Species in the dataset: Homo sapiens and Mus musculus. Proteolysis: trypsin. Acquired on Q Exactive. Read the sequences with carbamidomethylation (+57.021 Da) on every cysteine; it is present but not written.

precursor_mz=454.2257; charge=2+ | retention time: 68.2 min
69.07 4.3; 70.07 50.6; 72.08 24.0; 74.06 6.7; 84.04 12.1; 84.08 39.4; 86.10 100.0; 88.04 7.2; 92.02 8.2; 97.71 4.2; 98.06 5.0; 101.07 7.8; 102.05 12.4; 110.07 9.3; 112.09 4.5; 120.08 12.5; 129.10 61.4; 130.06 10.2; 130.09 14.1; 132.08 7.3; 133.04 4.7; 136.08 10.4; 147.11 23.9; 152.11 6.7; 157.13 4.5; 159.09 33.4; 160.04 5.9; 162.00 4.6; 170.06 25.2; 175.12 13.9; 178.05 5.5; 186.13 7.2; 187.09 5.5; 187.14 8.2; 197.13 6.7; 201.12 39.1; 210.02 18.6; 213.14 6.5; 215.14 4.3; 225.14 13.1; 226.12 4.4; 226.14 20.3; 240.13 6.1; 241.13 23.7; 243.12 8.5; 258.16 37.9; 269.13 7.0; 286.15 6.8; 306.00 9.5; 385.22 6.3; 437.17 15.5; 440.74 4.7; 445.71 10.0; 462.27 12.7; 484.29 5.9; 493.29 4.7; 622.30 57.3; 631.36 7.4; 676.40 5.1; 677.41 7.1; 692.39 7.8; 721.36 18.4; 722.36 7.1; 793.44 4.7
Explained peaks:
  175.12 y1
  462.27 y4
  622.30 y5
  721.36 y6
  286.15 b2
  258.16 a2
  445.71 p-NH3++
  72.08 V immonium
  86.10 L/I immonium
  112.09 R-NH3 immonium
  133.04 C(cam) immonium
  159.09 W immonium
Sequence: WVCSSLR, confident
Mass error: -1.5 ppm
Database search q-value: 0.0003
From protein: Fatty acid synthase (FASN, P49327)
Protein positions: 1546-1552
Protein's organism: Homo sapiens
Neutral mass: 906.437 Da